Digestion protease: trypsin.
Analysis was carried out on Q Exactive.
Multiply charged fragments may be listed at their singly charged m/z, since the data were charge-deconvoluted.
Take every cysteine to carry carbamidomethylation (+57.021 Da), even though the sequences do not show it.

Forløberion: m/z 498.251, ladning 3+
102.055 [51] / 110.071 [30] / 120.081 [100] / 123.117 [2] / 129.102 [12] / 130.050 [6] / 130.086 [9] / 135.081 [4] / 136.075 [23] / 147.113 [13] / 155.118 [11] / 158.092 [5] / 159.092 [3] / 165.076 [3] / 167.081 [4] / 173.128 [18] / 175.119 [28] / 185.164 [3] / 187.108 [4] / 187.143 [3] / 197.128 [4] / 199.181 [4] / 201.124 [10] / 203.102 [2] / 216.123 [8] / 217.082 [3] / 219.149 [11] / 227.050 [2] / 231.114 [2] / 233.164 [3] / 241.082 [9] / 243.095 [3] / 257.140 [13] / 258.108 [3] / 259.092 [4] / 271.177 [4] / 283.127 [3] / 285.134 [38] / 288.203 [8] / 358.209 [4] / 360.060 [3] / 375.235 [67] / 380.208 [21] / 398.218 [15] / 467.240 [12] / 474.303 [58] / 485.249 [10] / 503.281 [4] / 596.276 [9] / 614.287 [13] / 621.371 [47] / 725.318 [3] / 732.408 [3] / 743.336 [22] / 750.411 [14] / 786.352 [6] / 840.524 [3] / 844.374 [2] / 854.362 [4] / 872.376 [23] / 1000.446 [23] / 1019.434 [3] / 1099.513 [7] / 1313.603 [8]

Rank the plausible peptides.
1. HFLSEEEFVSLR (confidence 0.99)

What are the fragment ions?
102.055 (E immonium), 110.071 (H immonium), 120.081 (F immonium), 158.092 (y1-NH3), 173.128 (internal LS-CO), 175.119 (y1), 187.108 (internal VS), 201.124 (internal LS), 217.082 (internal SE), 241.082 (internal EE-H2O), 257.140 (a2), 259.092 (internal EE), 271.177 (y2-NH3), 285.134 (b2), 288.203 (y2), 358.209 (y3-NH3), 375.235 (y3), 380.208 (b3-H2O), 398.218 (b3), 467.240 (b4-H2O), 474.303 (y4), 485.249 (b4), 596.276 (b5-H2O), 614.287 (b5), 621.371 (y5), 725.318 (b6-H2O), 732.408 (y6-H2O), 743.336 (b6), 750.411 (y6), 854.362 (b7-H2O), 872.376 (b7)

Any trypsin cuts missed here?
There are none.

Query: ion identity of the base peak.
For m/z 120.081, the assignment is F immonium: the immonium ion of phenylalanine.